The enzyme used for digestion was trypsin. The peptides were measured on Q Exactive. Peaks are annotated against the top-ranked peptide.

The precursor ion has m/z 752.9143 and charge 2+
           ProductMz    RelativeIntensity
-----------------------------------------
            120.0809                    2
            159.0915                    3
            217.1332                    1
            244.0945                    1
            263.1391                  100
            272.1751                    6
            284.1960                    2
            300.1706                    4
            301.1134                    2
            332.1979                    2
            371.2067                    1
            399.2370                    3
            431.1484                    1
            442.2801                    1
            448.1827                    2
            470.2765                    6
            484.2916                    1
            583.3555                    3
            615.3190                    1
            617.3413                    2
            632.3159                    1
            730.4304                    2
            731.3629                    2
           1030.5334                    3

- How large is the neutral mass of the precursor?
  The m/z less the proton mass (1.00728), all multiplied by 2, is 1503.814 Da.

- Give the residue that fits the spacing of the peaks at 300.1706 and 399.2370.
  The gap is 99.0664, which matches valine (V), residue mass 99.0684.

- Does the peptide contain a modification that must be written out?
  No modification to report.

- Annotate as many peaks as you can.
  - 120.0809: imm(F)
- 159.0915: imm(W)
- 244.0945: int QD
- 263.1391: y2
- 272.1751: a2
- 284.1960: int IVA
- 300.1706: b2
- 301.1134: int GQD
- 332.1979: int ALF
- 399.2370: b3
- 442.2801: a4
- 448.1827: int FGQD
- 470.2765: b4
- 583.3555: b5
- 730.4304: b6
- 1030.5334: b9

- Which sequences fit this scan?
  * WIVALFGQDVIPF | confident, 99%

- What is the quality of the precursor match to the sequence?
  The calculated m/z equals 752.9136; accordingly, the error equals +1.0 ppm.

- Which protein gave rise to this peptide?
  Glycine--tRNA ligase beta subunit (glyS, P54381), residues 162 to 174.